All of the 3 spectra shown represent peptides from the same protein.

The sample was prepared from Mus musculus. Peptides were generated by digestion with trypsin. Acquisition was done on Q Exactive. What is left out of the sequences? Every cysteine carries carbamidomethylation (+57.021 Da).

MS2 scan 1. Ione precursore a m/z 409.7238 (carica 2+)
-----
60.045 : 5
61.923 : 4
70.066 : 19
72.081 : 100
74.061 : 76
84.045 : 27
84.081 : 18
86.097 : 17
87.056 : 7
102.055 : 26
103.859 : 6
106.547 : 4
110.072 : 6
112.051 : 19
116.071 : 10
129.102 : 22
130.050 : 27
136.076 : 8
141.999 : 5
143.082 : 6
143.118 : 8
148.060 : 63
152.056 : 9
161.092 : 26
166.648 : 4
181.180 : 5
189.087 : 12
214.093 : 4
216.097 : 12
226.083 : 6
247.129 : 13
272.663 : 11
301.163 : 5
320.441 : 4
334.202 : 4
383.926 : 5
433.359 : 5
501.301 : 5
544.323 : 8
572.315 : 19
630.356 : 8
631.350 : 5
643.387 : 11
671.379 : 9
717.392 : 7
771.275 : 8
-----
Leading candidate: TSGRVAVE
Confidence: 95%
Ion assignments:
ion	m/z
imm(S)	60.045
imm(V)	72.081
a1	74.061
imm(E-H2O)	84.045
imm(E)	102.055
y1-H2O	130.050
y1	148.060
a2	161.092
b2	189.087
y2	247.129
int. SGR	301.163
a6	544.323
b6	572.315
y6	630.356
a7	643.387
b7	671.379
y7	717.392

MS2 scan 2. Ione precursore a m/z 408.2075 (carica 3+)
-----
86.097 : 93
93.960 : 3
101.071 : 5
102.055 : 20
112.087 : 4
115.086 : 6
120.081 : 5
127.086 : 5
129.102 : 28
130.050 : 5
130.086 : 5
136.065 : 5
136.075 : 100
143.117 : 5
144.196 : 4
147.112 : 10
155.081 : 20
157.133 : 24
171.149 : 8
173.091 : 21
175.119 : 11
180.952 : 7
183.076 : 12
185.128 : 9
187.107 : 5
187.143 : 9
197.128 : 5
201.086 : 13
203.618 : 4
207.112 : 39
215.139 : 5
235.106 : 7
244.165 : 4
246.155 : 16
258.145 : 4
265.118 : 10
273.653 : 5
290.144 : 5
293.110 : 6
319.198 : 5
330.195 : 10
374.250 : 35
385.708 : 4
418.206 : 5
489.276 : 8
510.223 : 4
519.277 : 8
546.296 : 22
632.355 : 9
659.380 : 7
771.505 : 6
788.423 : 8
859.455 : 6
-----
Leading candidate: AYEAELGDARK
Confidence: 99%
Ion assignments:
ion	m/z
imm(L/I)	86.097
imm(E)	102.055
imm(R-NH3)	112.087
y1-H2O	129.102
y1-NH3	130.086
imm(Y)	136.075
y1	147.112
int. EA-CO	173.091
int. EA-H2O	183.076
int. EA	201.086
a2	207.112
b2	235.106
int. YE-CO	265.118
y5 2+	273.653
int. YE	293.110
y6 2+	330.195
y3	374.250
y7-H2O 2+	385.708
y4	489.276
y5	546.296
y6	659.380
y7	788.423
y8	859.455

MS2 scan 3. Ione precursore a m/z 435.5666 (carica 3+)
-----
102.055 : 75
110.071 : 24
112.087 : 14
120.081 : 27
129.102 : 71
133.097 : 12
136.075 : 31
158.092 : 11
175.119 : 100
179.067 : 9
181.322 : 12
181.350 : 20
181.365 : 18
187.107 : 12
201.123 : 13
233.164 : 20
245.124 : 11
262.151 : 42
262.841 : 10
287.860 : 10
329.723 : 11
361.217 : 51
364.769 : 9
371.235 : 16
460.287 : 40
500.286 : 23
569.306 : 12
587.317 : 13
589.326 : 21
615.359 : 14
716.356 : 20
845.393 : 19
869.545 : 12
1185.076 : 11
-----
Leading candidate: RITESEEVVSR
Confidence: 99%
Ion assignments:
ion	m/z
imm(E)	102.055
imm(R-NH3)	112.087
y1-NH3	158.092
y1	175.119
int. VS	187.107
y2-NH3	245.124
y2	262.151
y3	361.217
b3	371.235
y4	460.287
b4	500.286
b5-H2O	569.306
b5	587.317
y5	589.326
b6	716.356
b7	845.393

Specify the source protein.
Prelamin-A/C (Lmna, P48678).

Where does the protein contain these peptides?
RITESEEVVSR (62-72), AYEAELGDARK (80-90), TSGRVAVE (436-443).

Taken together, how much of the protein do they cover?
Covered residues: 30/665 (5%).